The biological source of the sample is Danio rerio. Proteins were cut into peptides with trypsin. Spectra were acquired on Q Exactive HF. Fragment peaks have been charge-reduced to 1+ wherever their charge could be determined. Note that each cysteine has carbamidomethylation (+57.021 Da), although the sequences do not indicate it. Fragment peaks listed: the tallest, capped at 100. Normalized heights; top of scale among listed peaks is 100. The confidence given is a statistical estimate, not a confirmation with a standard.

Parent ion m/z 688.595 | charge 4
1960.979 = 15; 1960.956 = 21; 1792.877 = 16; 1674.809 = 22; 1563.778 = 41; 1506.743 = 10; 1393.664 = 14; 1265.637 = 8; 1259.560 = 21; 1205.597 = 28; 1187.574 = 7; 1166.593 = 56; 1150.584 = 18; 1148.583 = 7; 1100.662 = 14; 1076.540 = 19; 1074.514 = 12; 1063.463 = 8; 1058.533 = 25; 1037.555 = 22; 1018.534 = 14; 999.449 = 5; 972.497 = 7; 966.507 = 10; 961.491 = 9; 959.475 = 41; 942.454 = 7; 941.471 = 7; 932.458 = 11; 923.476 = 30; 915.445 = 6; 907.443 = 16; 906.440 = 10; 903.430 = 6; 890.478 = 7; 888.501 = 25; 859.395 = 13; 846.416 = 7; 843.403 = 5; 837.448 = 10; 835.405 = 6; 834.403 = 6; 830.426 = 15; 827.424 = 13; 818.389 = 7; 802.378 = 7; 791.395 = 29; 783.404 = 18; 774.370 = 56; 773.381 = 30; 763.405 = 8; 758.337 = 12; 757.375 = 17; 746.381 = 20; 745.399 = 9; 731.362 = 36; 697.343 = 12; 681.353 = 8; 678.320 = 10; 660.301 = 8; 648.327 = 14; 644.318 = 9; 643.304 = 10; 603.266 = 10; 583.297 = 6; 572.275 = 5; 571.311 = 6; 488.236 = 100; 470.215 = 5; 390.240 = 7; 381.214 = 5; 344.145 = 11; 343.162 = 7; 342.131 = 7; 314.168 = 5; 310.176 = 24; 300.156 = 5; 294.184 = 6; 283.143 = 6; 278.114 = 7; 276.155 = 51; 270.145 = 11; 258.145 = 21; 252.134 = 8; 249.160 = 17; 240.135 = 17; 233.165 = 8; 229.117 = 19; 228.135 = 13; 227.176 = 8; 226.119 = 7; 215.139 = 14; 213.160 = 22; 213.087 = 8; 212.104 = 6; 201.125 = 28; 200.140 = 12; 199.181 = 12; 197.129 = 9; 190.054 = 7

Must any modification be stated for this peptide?
No, none.

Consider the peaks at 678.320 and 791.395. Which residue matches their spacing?
The interval measures 113.075 and matches leucine or isoleucine (L/I), residue mass 113.084.

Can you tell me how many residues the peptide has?
24 residues long.

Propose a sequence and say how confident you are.
QKEEYLPATQGLGMFVEVKDPDEK
Confidence in the match: very strong

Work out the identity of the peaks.
y4 488.236, b6-NH3 774.370, y2 276.155, y14 1563.778, b8 959.475, y6 731.362, b6-H2O 773.381, b6 791.395, VE-CO internal 201.125, y10 1205.597, y9 1058.533, y15-NH3 1674.809, y2-H2O 258.145, y20³⁺ 746.381, VE internal 229.117, b2-NH3 240.135, b16 1792.877, y7 830.426, y18 1960.979, y12 1393.664, GLG internal 228.135, y12²⁺ 697.343, PAT internal 270.145, y17²⁺ 932.458, y13 1506.743, b5 678.320, y5 603.266, b17²⁺ 961.491, PAT-H2O internal 252.134, b5-H2O 660.301, a6 763.405, DP internal 213.087, b8-NH3 942.454, PDE internal 342.131, y10-H2O 1187.574, b8-H2O 941.471, y15²⁺ 846.416

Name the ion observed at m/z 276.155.
Peak m/z 276.155 -> y2: the last 2 residues (EK), charge 1+.

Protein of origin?
Tmed9 protein (tmed9, Q561X2), residues 60 to 83.

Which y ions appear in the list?
y2, y4, y5, y6, y7, y9, y10, y12, y13, y14, y15, y17, y18 and y20.